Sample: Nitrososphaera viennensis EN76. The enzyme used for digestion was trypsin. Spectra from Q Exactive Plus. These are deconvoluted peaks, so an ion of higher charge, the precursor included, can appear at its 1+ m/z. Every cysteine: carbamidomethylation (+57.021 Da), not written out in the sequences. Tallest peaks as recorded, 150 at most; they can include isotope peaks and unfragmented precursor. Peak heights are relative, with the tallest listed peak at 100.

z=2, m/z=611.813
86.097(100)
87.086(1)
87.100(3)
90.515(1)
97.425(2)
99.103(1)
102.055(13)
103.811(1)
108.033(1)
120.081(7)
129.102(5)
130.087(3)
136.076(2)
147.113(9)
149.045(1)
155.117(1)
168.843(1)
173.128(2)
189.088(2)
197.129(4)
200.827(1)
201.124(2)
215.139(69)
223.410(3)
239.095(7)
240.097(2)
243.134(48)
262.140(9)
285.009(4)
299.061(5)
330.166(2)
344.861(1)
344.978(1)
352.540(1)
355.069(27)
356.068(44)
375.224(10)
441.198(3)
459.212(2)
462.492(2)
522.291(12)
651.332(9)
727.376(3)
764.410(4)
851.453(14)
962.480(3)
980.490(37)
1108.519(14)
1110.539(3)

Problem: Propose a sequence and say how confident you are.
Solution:
1) LEESLEFLDK 99%

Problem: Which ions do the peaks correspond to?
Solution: L/I immonium 86.097, L/I immonium isotope 87.100, E immonium 102.055, F immonium 120.081, y(1)-H2O 129.102, y(1)-NH3 130.087, y(1) 147.113, int SL-CO 173.128, int SL 201.124, a(2) 215.139, b(2) 243.134, y(2) 262.140, int ESL 330.166, y(3) 375.224, b(4)-H2O 441.198, b(4) 459.212, y(4) 522.291, y(5) 651.332, y(6) 764.410, y(7) 851.453, y(8)-H2O 962.480, y(8) 980.490

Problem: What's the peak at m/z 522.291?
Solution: m/z 522.291 is assigned as y(4), that is, the last 4 residues (FLDK), charge 1+.

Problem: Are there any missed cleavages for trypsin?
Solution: Missed sites: 0.

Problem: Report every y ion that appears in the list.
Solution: y1, y2, y3, y4, y5, y6, y7 and y8.

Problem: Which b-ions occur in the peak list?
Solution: b2 and b4.